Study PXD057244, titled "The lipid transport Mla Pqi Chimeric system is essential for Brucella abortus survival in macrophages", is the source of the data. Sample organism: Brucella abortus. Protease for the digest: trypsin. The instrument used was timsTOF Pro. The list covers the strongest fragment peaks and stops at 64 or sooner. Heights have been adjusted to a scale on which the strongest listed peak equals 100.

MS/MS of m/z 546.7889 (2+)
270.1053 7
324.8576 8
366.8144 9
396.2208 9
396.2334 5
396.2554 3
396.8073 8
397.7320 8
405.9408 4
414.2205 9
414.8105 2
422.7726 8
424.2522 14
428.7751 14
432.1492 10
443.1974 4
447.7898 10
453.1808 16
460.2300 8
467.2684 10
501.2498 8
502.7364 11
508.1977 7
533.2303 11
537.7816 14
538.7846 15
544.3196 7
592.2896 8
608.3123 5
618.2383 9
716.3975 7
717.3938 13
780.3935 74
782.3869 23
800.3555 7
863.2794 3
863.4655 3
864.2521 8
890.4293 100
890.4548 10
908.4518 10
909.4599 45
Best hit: AIQTADAM(ox)KK
P(correct): 90%
Modifications: oxidation on M8
Elemental formula: C45H81N13O16S
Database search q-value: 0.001
Source protein: Urease subunit alpha 2 (ureC2, Q57CE8)
Residues: 380-389
Taxon: Brucella abortus
Precursor neutral mass: 1091.563 Da
Stretches of unproven order: A1-I2, T4-A5, D6-K10
Fragment annotation:
mz,ion
396.22,b4-H2O
467.27,b5-H2O
537.78,p-H2O 2+
608.31,y5
716.40,y7-CH4SO
780.39,y7
800.36,b8-H2O
890.43,y8-H2O
908.45,y8